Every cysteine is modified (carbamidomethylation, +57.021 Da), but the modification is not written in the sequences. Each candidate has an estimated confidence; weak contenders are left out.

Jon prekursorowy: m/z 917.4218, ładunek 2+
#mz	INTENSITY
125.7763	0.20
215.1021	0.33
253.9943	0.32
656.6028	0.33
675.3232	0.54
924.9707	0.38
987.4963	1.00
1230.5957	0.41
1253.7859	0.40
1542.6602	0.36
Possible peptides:
1. VDTSSDNQALQNNYHK | 0.60
Annotation: {"987.4963": "y(8)", "675.3232": "y(5)", "215.1021": "b(2)"}

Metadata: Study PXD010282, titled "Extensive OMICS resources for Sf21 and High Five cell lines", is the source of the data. Species listed for the study: Spodoptera frugiperda and Trichoplusia ni. Sample details: strain: High Five; material: cells; extract: tryptic peptides, high pH reversed-phase prefractionated; method: MaxQuant Andromeda peak list, HCD FTMS. The digestion used trypsin. Peaks come from MaxQuant's processed lists, in which most multiply charged fragments are given as 1+.